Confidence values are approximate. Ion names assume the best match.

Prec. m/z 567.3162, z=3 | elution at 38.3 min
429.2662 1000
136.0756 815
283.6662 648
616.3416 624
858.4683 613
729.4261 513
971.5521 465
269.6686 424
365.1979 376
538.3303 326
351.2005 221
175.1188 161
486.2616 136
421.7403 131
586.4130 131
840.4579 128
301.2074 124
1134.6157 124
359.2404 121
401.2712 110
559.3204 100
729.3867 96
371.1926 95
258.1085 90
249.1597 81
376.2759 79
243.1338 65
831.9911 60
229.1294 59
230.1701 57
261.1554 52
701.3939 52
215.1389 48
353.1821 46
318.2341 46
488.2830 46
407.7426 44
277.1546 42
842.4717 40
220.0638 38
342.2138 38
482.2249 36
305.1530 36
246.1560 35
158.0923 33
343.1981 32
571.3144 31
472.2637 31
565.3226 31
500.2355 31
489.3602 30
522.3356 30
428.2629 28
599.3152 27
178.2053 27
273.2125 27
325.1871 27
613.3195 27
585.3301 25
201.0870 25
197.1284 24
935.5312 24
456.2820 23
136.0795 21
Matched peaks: 429.2662 -> b2, 136.0756 -> imm(Y), 283.6662 -> b3++, 616.3416 -> y6, 858.4683 -> y8, 729.4261 -> y7, 971.5521 -> y9, 365.1979 -> b4++, 538.3303 -> a3, 175.1188 -> y1, 486.2616 -> b6++, 421.7403 -> b5++, 840.4579 -> y8-H2O, 301.2074 -> b1, 1134.6157 -> y10, 359.2404 -> y3, 401.2712 -> a2, 559.3204 -> y5, 729.3867 -> b4, 371.1926 -> ELGA internal, 258.1085 -> GAE internal, 249.1597 -> YL-CO internal, 243.1338 -> LE internal, 229.1294 -> y2-NH3, 230.1701 -> cleaved tag, 701.3939 -> a4, 215.1389 -> LE-CO internal, 488.2830 -> y4, 277.1546 -> YL internal, 842.4717 -> b5, 342.2138 -> y3-NH3, 246.1560 -> y2, 158.0923 -> y1-NH3, 571.3144 -> b8++, 599.3152 -> y6-NH3, 273.2125 -> a1, 201.0870 -> AE internal
Call: (+229.16)-AQHYLELGAEIAR (prob. 99%)
Modified residues: a TMT 6/10/11-plex tag on the N-terminus; Elemental formula: C73[13C]4H123N20[15N]O22; Error: +0.7 ppm; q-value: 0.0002; Stretches of unproven order: none

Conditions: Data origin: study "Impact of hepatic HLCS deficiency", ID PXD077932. Sample origin: Mus musculus. Recorded for this sample: run type: fraction series; material: liver; genotype: Hlcs floxed; time: 24 h fasted; tmt mix: eGFP-injected control and iCre-injected Hlcs liver knockout; fraction: 1. Cleavage enzyme: trypsin. The peptide ions were fragmented by HCD; the mass spectrometer was Orbitrap Fusion Lumos.